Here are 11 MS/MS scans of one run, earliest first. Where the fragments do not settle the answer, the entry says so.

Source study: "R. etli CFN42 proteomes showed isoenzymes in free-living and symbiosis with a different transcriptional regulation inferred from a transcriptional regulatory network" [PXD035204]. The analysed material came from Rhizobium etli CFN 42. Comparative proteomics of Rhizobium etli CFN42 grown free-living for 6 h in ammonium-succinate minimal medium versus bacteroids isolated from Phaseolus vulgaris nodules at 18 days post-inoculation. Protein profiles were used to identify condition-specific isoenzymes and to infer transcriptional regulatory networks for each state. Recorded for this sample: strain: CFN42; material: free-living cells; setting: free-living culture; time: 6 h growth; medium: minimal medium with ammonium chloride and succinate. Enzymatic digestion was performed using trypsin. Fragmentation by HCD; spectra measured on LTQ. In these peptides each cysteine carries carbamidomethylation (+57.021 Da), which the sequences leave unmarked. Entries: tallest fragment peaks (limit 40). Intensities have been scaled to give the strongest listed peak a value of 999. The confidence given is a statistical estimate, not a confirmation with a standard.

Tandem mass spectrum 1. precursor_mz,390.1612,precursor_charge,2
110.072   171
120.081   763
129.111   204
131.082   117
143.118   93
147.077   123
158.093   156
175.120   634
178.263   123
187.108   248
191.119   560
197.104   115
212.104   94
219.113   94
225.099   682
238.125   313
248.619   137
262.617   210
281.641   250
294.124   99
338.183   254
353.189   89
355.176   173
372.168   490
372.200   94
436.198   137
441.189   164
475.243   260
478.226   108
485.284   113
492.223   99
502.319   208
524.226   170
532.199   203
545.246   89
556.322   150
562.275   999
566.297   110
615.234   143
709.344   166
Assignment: SHFCTAG [very weak, 25%]
Annotation:
110.072   171 "immonium H"
120.081   763 "immonium F"
129.111   204 "unassigned"
131.082   117 "unassigned"
143.118   93 "unassigned"
147.077   123 "y2"
158.093   156 "unassigned"
175.120   634 "unassigned"
178.263   123 "unassigned"
187.108   248 "unassigned"
191.119   560 "unassigned"
197.104   115 "a2"
212.104   94 "unassigned"
219.113   94 "unassigned"
225.099   682 "b2"
238.125   313 "unassigned"
248.619   137 "unassigned"
262.617   210 "unassigned"
281.641   250 "unassigned"
294.124   99 "unassigned"
338.183   254 "unassigned"
353.189   89 "unassigned"
355.176   173 "unassigned"
372.168   490 "b3"
372.200   94 "unassigned"
436.198   137 "unassigned"
441.189   164 "unassigned"
475.243   260 "unassigned"
478.226   108 "unassigned"
485.284   113 "unassigned"
492.223   99 "unassigned"
502.319   208 "unassigned"
524.226   170 "unassigned"
532.199   203 "b4"
545.246   89 "unassigned"
556.322   150 "unassigned"
562.275   999 "unassigned"
566.297   110 "unassigned"
615.234   143 "b5-18"
709.344   166 "unassigned"

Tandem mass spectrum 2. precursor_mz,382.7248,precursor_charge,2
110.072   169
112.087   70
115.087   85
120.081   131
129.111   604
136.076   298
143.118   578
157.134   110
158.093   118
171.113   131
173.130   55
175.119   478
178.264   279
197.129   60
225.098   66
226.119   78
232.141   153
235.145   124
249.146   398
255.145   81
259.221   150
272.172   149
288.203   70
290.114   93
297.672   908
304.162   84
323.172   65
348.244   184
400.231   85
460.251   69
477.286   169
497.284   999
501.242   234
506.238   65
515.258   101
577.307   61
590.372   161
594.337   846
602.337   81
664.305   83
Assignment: AVPPQPR [moderate, 80%]
Annotation:
110.072   169 "unassigned"
112.087   70 "immonium R-17"
115.087   85 "unassigned"
120.081   131 "unassigned"
129.111   604 "unassigned"
136.076   298 "unassigned"
143.118   578 "a2"
157.134   110 "unassigned"
158.093   118 "y1-17"
171.113   131 "b2"
173.130   55 "unassigned"
175.119   478 "y1"
178.264   279 "unassigned"
197.129   60 "internal VP"
225.098   66 "unassigned"
226.119   78 "internal PQ"
232.141   153 "unassigned"
235.145   124 "unassigned"
249.146   398 "y4(2+)"
255.145   81 "y2-17"
259.221   150 "unassigned"
272.172   149 "y2"
288.203   70 "unassigned"
290.114   93 "unassigned"
297.672   908 "y5(2+)"
304.162   84 "unassigned"
323.172   65 "internal PPQ"
348.244   184 "unassigned"
400.231   85 "y3"
460.251   69 "unassigned"
477.286   169 "unassigned"
497.284   999 "y4"
501.242   234 "unassigned"
506.238   65 "unassigned"
515.258   101 "unassigned"
577.307   61 "y5-17"
590.372   161 "unassigned"
594.337   846 "y5"
602.337   81 "unassigned"
664.305   83 "unassigned"

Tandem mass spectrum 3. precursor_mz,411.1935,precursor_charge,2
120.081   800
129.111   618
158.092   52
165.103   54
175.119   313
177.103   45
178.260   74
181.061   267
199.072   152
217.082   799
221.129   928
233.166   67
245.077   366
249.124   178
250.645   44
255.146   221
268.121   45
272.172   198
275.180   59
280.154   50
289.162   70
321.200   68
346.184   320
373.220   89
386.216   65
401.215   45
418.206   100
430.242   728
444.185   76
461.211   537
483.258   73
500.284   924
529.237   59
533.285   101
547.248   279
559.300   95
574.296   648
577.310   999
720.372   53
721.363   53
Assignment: DEFGTPR [strong, 90%]
Calculated mass: 820.3715 Da
Intensity explained: 45%
Bonds covered: 5 of 6
Species: Rhizobium etli
Annotation:
120.081   800 "immonium F"
129.111   618 "unassigned"
158.092   52 "y1-17"
165.103   54 "unassigned"
175.119   313 "y1"
177.103   45 "unassigned"
178.260   74 "unassigned"
181.061   267 "unassigned"
199.072   152 "unassigned"
217.082   799 "a2"
221.129   928 "unassigned"
233.166   67 "unassigned"
245.077   366 "b2"
249.124   178 "unassigned"
250.645   44 "unassigned"
255.146   221 "y2-17"
268.121   45 "unassigned"
272.172   198 "y2"
275.180   59 "unassigned"
280.154   50 "y5-18(2+)"
289.162   70 "y5(2+)"
321.200   68 "unassigned"
346.184   320 "unassigned"
373.220   89 "y3"
386.216   65 "unassigned"
401.215   45 "unassigned"
418.206   100 "unassigned"
430.242   728 "y4"
444.185   76 "unassigned"
461.211   537 "unassigned"
483.258   73 "unassigned"
500.284   924 "unassigned"
529.237   59 "unassigned"
533.285   101 "unassigned"
547.248   279 "unassigned"
559.300   95 "y5-18"
574.296   648 "unassigned"
577.310   999 "y5"
720.372   53 "unassigned"
721.363   53 "unassigned"

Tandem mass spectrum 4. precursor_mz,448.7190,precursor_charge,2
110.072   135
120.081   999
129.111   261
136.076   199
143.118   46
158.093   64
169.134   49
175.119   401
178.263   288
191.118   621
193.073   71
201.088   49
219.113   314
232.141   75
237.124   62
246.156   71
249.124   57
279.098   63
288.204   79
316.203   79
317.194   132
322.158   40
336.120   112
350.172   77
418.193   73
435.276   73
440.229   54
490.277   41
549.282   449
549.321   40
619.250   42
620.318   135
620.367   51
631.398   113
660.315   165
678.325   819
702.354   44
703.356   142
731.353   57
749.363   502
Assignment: FAETMAAR [strong, 95%]
Calculated mass: 895.4222 Da
Intensity explained: 65%
Bonds covered: 6 of 7
Species: Rhizobium etli
Annotation:
110.072   135 "unassigned"
120.081   999 "immonium F"
129.111   261 "unassigned"
136.076   199 "unassigned"
143.118   46 "unassigned"
158.093   64 "y1-17"
169.134   49 "unassigned"
175.119   401 "y1"
178.263   288 "unassigned"
191.118   621 "a2"
193.073   71 "unassigned"
201.088   49 "internal AE"
219.113   314 "b2"
232.141   75 "unassigned"
237.124   62 "unassigned"
246.156   71 "y2"
249.124   57 "unassigned"
279.098   63 "unassigned"
288.204   79 "unassigned"
316.203   79 "unassigned"
317.194   132 "y3"
322.158   40 "unassigned"
336.120   112 "unassigned"
350.172   77 "unassigned"
418.193   73 "unassigned"
435.276   73 "unassigned"
440.229   54 "unassigned"
490.277   41 "unassigned"
549.282   449 "y5"
549.321   40 "unassigned"
619.250   42 "unassigned"
620.318   135 "unassigned"
620.367   51 "unassigned"
631.398   113 "unassigned"
660.315   165 "y6-18"
678.325   819 "y6"
702.354   44 "unassigned"
703.356   142 "unassigned"
731.353   57 "y7-18"
749.363   502 "y7"

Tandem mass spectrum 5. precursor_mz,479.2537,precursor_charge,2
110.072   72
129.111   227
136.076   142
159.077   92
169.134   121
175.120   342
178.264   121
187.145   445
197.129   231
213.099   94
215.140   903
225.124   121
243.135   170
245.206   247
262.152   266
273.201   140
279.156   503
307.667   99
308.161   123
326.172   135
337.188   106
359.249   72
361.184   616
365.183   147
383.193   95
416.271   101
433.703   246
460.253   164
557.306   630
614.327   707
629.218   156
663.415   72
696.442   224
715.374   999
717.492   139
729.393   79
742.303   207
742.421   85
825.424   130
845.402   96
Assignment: ELTGPVGER [very strong, 98%]
Calculated mass: 956.4927 Da
Intensity explained: 61%
Bonds covered: 6 of 8
Species: Rhizobium etli
Annotation:
110.072   72 "unassigned"
129.111   227 "unassigned"
136.076   142 "unassigned"
159.077   92 "internal TG"
169.134   121 "internal PV-28"
175.120   342 "y1"
178.264   121 "unassigned"
187.145   445 "unassigned"
197.129   231 "internal PV"
213.099   94 "unassigned"
215.140   903 "a2"
225.124   121 "b2-18"
243.135   170 "b2"
245.206   247 "unassigned"
262.152   266 "unassigned"
273.201   140 "unassigned"
279.156   503 "y5(2+)"
307.667   99 "y6(2+)"
308.161   123 "unassigned"
326.172   135 "b3-18"
337.188   106 "unassigned"
359.249   72 "unassigned"
361.184   616 "y3"
365.183   147 "unassigned"
383.193   95 "b4-18"
416.271   101 "unassigned"
433.703   246 "unassigned"
460.253   164 "y4"
557.306   630 "y5"
614.327   707 "y6"
629.218   156 "unassigned"
663.415   72 "unassigned"
696.442   224 "unassigned"
715.374   999 "y7"
717.492   139 "unassigned"
729.393   79 "unassigned"
742.303   207 "unassigned"
742.421   85 "unassigned"
825.424   130 "unassigned"
845.402   96 "unassigned"

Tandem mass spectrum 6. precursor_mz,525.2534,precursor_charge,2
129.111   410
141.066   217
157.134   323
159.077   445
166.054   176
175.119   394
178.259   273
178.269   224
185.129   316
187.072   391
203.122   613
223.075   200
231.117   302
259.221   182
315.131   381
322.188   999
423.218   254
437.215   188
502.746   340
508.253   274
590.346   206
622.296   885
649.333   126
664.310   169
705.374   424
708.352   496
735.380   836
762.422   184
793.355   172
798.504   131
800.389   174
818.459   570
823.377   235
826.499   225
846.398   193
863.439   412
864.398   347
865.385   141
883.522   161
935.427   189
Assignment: GEQLNADFR [very strong, 99%]
Calculated mass: 1048.4938 Da
Intensity explained: 41%
Bonds covered: 7 of 8
Species: Rhizobium etli
Annotation:
129.111   410 "unassigned"
141.066   217 "unassigned"
157.134   323 "unassigned"
159.077   445 "a2"
166.054   176 "unassigned"
175.119   394 "y1"
178.259   273 "unassigned"
178.269   224 "unassigned"
185.129   316 "unassigned"
187.072   391 "b2"
203.122   613 "unassigned"
223.075   200 "unassigned"
231.117   302 "unassigned"
259.221   182 "unassigned"
315.131   381 "b3"
322.188   999 "y2"
423.218   254 "y7-18(2+)"
437.215   188 "y3"
502.746   340 "unassigned"
508.253   274 "y4"
590.346   206 "unassigned"
622.296   885 "y5"
649.333   126 "unassigned"
664.310   169 "unassigned"
705.374   424 "unassigned"
708.352   496 "unassigned"
735.380   836 "y6"
762.422   184 "unassigned"
793.355   172 "unassigned"
798.504   131 "unassigned"
800.389   174 "unassigned"
818.459   570 "unassigned"
823.377   235 "unassigned"
826.499   225 "unassigned"
846.398   193 "unassigned"
863.439   412 "y7"
864.398   347 "unassigned"
865.385   141 "unassigned"
883.522   161 "unassigned"
935.427   189 "unassigned"

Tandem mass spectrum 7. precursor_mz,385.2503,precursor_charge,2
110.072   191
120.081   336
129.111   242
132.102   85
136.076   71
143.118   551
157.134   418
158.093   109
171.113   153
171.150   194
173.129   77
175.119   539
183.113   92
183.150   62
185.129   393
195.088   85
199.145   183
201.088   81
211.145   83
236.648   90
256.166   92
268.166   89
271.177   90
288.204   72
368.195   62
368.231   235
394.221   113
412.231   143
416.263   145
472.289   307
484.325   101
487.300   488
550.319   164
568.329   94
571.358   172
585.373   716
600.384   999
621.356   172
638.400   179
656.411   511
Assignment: IATVPLR [strong, 90%]
Calculated mass: 768.4858 Da
Intensity explained: 38%
Bonds covered: 5 of 6
Species: Rhizobium etli
Annotation:
110.072   191 "unassigned"
120.081   336 "unassigned"
129.111   242 "unassigned"
132.102   85 "unassigned"
136.076   71 "unassigned"
143.118   551 "unassigned"
157.134   418 "a2"
158.093   109 "y1-17"
171.113   153 "unassigned"
171.150   194 "unassigned"
173.129   77 "unassigned"
175.119   539 "y1"
183.113   92 "unassigned"
183.150   62 "unassigned"
185.129   393 "b2"
195.088   85 "unassigned"
199.145   183 "unassigned"
201.088   81 "unassigned"
211.145   83 "unassigned"
236.648   90 "unassigned"
256.166   92 "unassigned"
268.166   89 "b3-18"
271.177   90 "y2-17"
288.204   72 "y2"
368.195   62 "unassigned"
368.231   235 "y3-17"
394.221   113 "unassigned"
412.231   143 "unassigned"
416.263   145 "unassigned"
472.289   307 "unassigned"
484.325   101 "y4"
487.300   488 "unassigned"
550.319   164 "unassigned"
568.329   94 "unassigned"
571.358   172 "unassigned"
585.373   716 "y5"
600.384   999 "unassigned"
621.356   172 "unassigned"
638.400   179 "y6-18"
656.411   511 "y6"

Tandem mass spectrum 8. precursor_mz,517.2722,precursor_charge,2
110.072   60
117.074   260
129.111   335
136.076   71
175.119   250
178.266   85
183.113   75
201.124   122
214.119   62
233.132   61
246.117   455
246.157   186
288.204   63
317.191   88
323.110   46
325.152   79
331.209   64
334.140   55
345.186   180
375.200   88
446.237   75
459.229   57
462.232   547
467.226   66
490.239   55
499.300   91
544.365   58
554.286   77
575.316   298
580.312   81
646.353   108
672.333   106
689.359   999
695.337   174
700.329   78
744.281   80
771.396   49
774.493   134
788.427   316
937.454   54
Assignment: unidentified

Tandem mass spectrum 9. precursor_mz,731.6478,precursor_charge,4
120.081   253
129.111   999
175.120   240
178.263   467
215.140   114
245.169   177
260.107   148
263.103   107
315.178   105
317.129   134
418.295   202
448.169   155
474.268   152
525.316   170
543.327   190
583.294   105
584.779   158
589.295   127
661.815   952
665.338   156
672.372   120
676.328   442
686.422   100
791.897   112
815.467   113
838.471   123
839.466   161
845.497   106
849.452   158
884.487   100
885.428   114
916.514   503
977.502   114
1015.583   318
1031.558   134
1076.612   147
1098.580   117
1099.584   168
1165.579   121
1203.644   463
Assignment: no reliable match

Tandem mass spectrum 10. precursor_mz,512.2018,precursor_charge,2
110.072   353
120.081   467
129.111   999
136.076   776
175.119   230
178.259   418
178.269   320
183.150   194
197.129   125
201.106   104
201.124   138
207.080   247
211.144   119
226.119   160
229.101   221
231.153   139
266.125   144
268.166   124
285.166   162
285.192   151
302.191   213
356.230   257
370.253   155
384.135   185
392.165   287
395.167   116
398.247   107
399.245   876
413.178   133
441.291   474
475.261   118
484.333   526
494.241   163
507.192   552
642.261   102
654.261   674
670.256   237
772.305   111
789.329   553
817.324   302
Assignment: FPMYDYMG [very weak, 25%]
Annotation:
110.072   353 "unassigned"
120.081   467 "immonium F"
129.111   999 "unassigned"
136.076   776 "immonium Y"
175.119   230 "unassigned"
178.259   418 "unassigned"
178.269   320 "unassigned"
183.150   194 "unassigned"
197.129   125 "unassigned"
201.106   104 "unassigned"
201.124   138 "unassigned"
207.080   247 "y2"
211.144   119 "unassigned"
226.119   160 "unassigned"
229.101   221 "unassigned"
231.153   139 "unassigned"
266.125   144 "unassigned"
268.166   124 "unassigned"
285.166   162 "unassigned"
285.192   151 "unassigned"
302.191   213 "unassigned"
356.230   257 "unassigned"
370.253   155 "unassigned"
384.135   185 "unassigned"
392.165   287 "internal PMY"
395.167   116 "unassigned"
398.247   107 "unassigned"
399.245   876 "unassigned"
413.178   133 "unassigned"
441.291   474 "unassigned"
475.261   118 "unassigned"
484.333   526 "unassigned"
494.241   163 "unassigned"
507.192   552 "internal PMYD"
642.261   102 "unassigned"
654.261   674 "b5"
670.256   237 "internal PMYDY"
772.305   111 "unassigned"
789.329   553 "a6"
817.324   302 "b6"

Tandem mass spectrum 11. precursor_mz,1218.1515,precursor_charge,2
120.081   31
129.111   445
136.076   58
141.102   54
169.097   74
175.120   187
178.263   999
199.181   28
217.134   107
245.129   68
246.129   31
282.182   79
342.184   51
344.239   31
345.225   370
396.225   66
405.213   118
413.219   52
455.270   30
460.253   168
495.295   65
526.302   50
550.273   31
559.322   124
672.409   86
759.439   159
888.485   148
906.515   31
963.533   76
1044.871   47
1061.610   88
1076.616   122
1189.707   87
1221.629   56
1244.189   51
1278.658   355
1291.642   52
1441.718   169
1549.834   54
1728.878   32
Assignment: no peptide assigned